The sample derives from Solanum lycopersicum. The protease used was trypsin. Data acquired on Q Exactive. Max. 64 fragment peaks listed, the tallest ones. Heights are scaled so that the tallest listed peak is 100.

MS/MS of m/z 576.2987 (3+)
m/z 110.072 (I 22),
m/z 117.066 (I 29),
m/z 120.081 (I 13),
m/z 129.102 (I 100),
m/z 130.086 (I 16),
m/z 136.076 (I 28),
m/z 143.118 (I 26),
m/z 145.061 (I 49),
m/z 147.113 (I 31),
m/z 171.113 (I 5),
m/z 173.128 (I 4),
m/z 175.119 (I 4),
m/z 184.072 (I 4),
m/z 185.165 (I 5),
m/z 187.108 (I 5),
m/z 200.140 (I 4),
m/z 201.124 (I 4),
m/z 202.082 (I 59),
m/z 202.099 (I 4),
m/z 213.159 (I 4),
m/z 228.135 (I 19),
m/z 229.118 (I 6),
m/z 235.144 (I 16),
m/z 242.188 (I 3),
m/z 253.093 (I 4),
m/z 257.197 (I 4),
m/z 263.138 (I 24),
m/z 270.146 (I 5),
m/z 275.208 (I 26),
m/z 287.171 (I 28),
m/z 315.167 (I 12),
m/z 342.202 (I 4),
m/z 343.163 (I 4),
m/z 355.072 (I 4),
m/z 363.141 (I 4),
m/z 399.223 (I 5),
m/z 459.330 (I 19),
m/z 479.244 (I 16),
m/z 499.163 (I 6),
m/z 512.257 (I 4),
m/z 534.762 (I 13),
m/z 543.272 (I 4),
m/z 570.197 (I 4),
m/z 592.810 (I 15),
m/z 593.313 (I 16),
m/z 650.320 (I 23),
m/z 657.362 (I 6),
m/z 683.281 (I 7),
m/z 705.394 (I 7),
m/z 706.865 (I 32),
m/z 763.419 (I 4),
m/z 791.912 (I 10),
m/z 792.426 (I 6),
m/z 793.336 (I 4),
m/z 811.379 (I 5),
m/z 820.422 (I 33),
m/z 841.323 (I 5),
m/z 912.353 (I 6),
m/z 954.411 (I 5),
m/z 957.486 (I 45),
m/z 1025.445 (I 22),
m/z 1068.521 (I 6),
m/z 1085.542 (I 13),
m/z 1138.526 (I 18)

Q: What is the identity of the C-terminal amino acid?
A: K, that is, lysine.

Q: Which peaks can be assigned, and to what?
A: y1 = 147.113 | y2 = 275.208 | y4 = 459.330 | y6 = 705.394 | y7 = 820.422 | y8 = 957.486 | y8^2 = 479.244 | y9 = 1085.542 | y10^2 = 592.810 | y11^2 = 650.320 | y12^2 = 706.865 | y14^2 = 791.912 | b2 = 145.061 | b3 = 202.082 | b4 = 315.167 | b6 = 543.272 | y1-H2O = 129.102 | y1-NH3 = 130.086 | y2-H2O = 257.197 | y9-NH3 = 1068.521 | y9-NH3^2 = 534.762 | b3-H2O = 184.072 | a2 = 117.066 | a4 = 287.171 | internal-GL-CO = 143.118 | internal-GL = 171.113 | internal-VQ-CO = 200.140 | internal-LD-CO = 201.124 | internal-VQ = 228.135 | internal-LD = 229.118 | internal-LK = 242.188 | internal-HD = 253.093 | internal-LLD = 342.202 | internal-DVQ = 343.163 | internal-GLLD = 399.223 | internal-HDMD = 499.163 | immonium H = 110.072 | y10^2 iso1 = 593.313

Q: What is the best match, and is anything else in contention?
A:
1. SGGLLDVQHDMDALKK, probability 0.99

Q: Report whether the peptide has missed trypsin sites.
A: It contains 1, located after K15.

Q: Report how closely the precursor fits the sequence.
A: Error +1.3 ppm vs. calculated m/z 576.2979.